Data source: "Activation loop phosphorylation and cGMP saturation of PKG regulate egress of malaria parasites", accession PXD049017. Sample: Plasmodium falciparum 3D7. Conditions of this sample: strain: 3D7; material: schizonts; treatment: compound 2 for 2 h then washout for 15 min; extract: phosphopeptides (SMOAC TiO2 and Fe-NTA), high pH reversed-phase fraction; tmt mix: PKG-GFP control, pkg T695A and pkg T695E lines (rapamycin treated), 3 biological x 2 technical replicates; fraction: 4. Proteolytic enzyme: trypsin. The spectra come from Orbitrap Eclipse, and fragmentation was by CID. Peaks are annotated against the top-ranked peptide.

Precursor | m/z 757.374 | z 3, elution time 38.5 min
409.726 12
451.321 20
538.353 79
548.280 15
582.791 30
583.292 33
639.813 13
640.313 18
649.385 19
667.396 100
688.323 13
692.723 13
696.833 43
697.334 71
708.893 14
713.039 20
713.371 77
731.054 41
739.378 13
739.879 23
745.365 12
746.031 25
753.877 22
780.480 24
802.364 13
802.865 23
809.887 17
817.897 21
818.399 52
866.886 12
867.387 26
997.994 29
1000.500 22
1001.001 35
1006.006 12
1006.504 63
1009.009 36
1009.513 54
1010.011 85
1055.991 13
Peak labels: y1 +K[TMTpro] (451.32), y2 +S (538.35), y3 +E (667.40), y4 +I (780.48), b4++ (409.73), b6++ +YN (548.28), b10++ (802.36), b11++ +E (866.89), y3-H2O (649.39), b7-H3PO4++ (582.79), b8-H3PO4++ (639.81), b9-H3PO4++ (696.83), b11-H3PO4++ (817.90), b7-H3PO4++ iso1 (583.29), b8-H3PO4++ iso1 (640.31), b9-H3PO4++ iso1 (697.33), b10++ iso1 (802.87)
Assignment: [TMTpro]-RNNEYNS[Phospho]NNIESK[TMTpro] (0.99)
Modified residues: a TMTpro tag on the N-terminus, phosphorylation on S7 and a TMTpro tag on K13; Bond coverage: 6 of 12; Species: Plasmodium falciparum; Precursor neutral mass: 2269.100 Da; Residues whose order the peaks leave open: R1-E4, Y5-N6, S7-N9